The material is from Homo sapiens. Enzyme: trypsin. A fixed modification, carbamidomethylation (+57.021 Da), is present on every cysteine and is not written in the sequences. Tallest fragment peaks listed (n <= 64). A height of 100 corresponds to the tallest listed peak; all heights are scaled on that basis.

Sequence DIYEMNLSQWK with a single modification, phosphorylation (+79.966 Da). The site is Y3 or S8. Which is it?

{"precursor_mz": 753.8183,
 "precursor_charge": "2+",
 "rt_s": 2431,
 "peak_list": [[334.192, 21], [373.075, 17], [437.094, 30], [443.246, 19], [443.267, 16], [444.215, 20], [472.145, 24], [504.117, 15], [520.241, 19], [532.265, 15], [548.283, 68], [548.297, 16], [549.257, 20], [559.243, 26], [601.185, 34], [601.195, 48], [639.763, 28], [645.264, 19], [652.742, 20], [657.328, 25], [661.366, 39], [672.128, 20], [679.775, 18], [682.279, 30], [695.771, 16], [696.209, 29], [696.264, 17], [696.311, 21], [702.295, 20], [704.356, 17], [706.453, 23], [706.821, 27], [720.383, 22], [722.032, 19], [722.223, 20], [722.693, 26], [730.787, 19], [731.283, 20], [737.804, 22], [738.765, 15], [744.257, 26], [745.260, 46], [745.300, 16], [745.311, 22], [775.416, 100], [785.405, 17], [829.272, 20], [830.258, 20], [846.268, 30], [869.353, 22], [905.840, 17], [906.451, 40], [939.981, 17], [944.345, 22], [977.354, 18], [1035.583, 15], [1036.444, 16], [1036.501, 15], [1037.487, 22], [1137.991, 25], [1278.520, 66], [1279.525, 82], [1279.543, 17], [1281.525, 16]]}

The modification lies on Y3, hence DIY[Phospho]EMNLSQWK. Checked against y4 at 548.283, b4 at 601.195 and y6 at 775.416: Y3 fits, no fit for S8.

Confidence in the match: secure, 99%
Assignments:
  472.15 b3
  504.12 Y[Phospho]EM internal
  548.28 y4
  601.20 b4
  639.76 y9^2
  661.37 y5
  696.31 y10^2
  745.31 parent-NH3^2
  775.42 y6
  846.27 b6
  906.45 y7
  1278.52 y9
  1279.53 y9 isotope